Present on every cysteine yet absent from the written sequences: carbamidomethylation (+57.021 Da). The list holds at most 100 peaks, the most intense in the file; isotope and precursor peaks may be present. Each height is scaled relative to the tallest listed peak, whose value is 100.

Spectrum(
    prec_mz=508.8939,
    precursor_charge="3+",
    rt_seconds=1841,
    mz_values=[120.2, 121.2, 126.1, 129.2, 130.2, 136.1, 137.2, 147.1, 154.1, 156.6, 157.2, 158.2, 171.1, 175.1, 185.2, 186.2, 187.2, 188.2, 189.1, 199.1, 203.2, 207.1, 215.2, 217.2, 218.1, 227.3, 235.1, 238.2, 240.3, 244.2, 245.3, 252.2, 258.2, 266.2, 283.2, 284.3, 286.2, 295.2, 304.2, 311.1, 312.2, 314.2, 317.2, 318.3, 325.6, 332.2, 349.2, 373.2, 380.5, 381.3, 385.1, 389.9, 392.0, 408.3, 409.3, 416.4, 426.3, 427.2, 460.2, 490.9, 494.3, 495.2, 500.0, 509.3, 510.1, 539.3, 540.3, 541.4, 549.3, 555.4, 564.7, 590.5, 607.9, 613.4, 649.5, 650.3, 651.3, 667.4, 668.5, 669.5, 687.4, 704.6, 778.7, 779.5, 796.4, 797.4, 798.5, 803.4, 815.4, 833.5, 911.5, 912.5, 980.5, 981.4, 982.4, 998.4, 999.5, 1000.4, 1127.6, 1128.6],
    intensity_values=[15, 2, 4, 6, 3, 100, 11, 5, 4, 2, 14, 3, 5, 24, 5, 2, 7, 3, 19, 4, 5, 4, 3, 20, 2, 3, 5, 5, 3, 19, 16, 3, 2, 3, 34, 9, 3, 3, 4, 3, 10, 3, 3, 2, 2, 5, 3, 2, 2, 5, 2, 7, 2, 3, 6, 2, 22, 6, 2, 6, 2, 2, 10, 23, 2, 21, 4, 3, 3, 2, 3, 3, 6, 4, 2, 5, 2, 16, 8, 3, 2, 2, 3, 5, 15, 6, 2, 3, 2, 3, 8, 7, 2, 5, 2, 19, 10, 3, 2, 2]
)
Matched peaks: y(1) +R (175.1); y(2) +H (312.2); y(3) +N (426.3); y(4) +I (539.3); y(5) +Q (667.4); y(6) +E (796.4); y(7) +D (911.5); y(8) +S (998.4); y(8)²⁺ (500.0); y(9) +E (1127.6); b(2) +YF (311.1); y(1)-H2O (157.2); y(2)-NH3 (295.2); y(5)-NH3 (650.3); a(2) (283.2); F immonium (120.2); Y immonium (136.1); y(3) M+1 (427.2); y(4) M+1 (540.3); y(5)-NH3 M+1 (651.3); y(5) M+1 (668.5); y(6) M+1 (797.4); y(8) M+1 (999.5)
Best hit: YFSESDEQINHR, 99%
Modifications: none | Calculated monoisotopic mass: 1523.6641 Da | Precursor error: -2.8 ppm | Matched intensity: 50% | Backbone bonds with an ion: 10 of 11 | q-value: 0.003 | Protein: Triosephosphate isomerase (tpiA, A0A2P7EG29) | Protein positions: 106-117 | Neutral mass: 1523.660 Da | Stretches of unproven order: Y1-F2

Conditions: The specimen is from Synechococcus sp. The study asks whether a type IV pilus helps marine picocyanobacteria stay suspended in the water column. Exoproteomes and cellular proteomes of wild-type Synechococcus sp. WH7803 were compared with a pili deletion mutant grown in ASW medium under optimal conditions. The proteins had been digested by trypsin. Recorded with HCD fragmentation (instrument: Orbitrap Fusion). Fragments were measured at unit resolution, so match them within 0.5 m/z.